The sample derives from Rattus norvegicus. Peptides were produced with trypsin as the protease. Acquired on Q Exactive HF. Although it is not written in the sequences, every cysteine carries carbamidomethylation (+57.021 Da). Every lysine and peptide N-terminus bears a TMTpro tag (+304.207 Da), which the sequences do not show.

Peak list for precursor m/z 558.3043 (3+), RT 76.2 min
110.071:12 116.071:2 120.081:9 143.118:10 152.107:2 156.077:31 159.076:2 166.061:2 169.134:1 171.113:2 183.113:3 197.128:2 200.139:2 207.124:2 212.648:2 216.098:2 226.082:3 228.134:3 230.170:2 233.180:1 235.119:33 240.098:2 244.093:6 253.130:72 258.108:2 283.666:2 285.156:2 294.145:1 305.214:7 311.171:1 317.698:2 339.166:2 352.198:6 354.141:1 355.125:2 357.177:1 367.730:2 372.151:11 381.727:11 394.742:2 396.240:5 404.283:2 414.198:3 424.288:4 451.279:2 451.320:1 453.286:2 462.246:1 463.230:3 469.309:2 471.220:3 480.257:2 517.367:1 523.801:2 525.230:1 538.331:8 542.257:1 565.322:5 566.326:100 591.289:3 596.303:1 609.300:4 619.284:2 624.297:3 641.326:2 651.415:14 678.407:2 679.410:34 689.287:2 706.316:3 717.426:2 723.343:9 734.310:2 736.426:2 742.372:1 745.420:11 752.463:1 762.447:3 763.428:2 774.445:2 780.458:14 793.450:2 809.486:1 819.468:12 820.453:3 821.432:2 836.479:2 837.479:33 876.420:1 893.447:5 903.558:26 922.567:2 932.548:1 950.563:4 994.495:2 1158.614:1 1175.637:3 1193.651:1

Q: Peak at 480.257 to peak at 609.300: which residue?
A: Spacing 129.043 -> glutamate (E), residue mass 129.043.

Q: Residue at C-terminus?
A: H, histidine.

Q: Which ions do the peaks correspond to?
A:
* 156.077 = y1
* 253.130 = y2
* 352.198 = y3
* 480.257 = y4
* 609.300 = y5
* 723.343 = y6
* 893.447 = y8
* 994.495 = y9
* 566.326 = b2
* 679.410 = b3
* 780.458 = b4
* 837.479 = b5
* 950.563 = b6
* 1193.651 = b8
* 235.119 = y2-H2O
* 462.246 = y4-H2O
* 463.230 = y4-NH3
* 591.289 = y5-H2O
* 706.316 = y6-NH3
* 876.420 = y8-NH3
* 762.447 = b4-H2O
* 763.428 = b4-NH3
* 819.468 = b5-H2O
* 820.453 = b5-NH3
* 932.548 = b6-H2O
* 1175.637 = b8-H2O
* 424.288 = a1
* 538.331 = a2
* 651.415 = a3
* 752.463 = a4
* 809.486 = a5
* 922.567 = a6
* 143.118 = int. GL-CO
* 159.076 = int. TG
* 169.134 = int. VP-CO
* 171.113 = int. GL
* 197.128 = int. VP
* 200.139 = int. NL-CO
* 216.098 = int. NE-CO
* 226.082 = int. NE-H2O
* 228.134 = int. NL
* 240.098 = int. EQ-H2O
* 244.093 = int. NE
* 258.108 = int. EQ
* 285.156 = int. GLN
* 339.166 = int. LNE-H2O
* 354.141 = int. NEQ-H2O
* 357.177 = int. LNE
* 372.151 = int. NEQ
* 414.198 = int. GLNE
* 471.220 = int. NEQV
* 110.071 = immonium H
* 120.081 = immonium F
* 305.214 = whole tag

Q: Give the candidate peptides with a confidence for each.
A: FNLTGLNEQVPH, 99%

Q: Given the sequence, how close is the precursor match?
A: Expected m/z 558.3041; deviation +0.3 ppm.

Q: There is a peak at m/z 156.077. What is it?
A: The annotation at m/z 156.077 is y1, which stands for the last residue (H), charge 1+.

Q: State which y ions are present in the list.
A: y1, y2, y3, y4, y5, y6, y8 and y9.